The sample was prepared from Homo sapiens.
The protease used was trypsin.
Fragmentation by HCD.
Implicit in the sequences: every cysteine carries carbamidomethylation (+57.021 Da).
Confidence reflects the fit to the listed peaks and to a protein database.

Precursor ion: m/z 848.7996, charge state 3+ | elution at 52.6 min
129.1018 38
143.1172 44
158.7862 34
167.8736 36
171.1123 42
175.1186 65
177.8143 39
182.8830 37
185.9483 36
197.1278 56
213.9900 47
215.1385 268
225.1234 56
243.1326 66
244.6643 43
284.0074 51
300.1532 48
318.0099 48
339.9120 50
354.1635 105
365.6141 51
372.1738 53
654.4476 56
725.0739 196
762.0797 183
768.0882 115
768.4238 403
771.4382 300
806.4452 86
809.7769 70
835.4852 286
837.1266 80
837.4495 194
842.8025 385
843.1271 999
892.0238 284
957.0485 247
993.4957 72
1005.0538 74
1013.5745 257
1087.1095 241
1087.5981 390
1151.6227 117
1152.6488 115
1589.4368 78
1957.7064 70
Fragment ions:
ion	m/z
y1 +R	175.1186
y14++	771.4382
y15++ +K	835.4852
y16++ +I	892.0238
y18++ +NE	1013.5745
y19++ +F	1087.1095
y19+++	725.0739
y20++ +E	1151.6227
y20+++	768.0882
b2 +EL	243.1326
b3 +E	372.1738
y18-NH3++	1005.0538
b2-H2O	225.1234
b3-H2O	354.1635
a2	215.1385
prec-H2O+++	842.8025
prec-NH3+++	843.1271
internal LG-CO	143.1172
internal LG	171.1123
Best candidate: ELEFNEIKTQVELATGQLGLRR
Assignment confidence: fairly confident, 90%
Competing matches: none
PTMs: none
Formula: C111H186N32O36
Error: +2.4 ppm
Share of listed intensity explained: 60%
Taxon: Homo sapiens
Measured neutral mass: 2543.377 Da